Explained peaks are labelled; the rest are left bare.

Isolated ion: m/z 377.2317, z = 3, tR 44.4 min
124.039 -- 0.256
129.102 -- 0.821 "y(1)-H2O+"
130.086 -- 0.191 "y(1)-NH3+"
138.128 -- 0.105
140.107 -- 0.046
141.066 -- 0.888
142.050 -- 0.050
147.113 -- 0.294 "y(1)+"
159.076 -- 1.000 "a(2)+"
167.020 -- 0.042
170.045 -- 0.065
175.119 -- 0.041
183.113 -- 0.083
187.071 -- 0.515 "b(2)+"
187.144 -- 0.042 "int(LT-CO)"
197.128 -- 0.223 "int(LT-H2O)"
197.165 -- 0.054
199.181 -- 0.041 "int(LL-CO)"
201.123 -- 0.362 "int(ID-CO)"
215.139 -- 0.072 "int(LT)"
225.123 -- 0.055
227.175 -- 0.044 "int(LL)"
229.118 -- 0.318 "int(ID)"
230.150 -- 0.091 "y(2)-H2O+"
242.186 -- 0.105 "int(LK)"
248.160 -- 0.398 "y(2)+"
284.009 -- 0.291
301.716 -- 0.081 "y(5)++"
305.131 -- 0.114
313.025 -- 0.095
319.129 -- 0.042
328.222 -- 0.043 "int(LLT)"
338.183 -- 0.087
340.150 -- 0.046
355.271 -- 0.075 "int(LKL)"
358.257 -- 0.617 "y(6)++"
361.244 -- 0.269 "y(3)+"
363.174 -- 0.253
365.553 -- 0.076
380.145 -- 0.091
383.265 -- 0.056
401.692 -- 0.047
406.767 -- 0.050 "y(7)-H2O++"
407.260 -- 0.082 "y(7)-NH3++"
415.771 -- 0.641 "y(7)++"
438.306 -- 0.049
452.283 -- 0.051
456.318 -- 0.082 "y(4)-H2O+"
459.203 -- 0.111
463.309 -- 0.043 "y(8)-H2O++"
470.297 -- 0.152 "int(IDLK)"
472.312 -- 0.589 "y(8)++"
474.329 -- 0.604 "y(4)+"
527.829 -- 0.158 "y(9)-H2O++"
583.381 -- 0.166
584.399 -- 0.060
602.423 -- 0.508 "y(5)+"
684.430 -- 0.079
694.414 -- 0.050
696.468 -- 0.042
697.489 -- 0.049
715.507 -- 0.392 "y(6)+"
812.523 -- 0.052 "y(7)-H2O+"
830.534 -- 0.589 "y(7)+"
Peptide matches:
1. GEIDLKLLTK (confidence 99%)
Mods: none
Elemental formula: C51H92N12O16
Mass error: -1.9 ppm
Share of listed intensity explained: 73%
Bond coverage: 8 of 9
Protein: Intraflagellar transport protein 43 homolog (IFT43, Q96FT9)
Protein's organism: Homo sapiens
Order not fixed by the main ion series: G1-E2

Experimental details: Source organism: Homo sapiens. The method of fragmentation was HCD.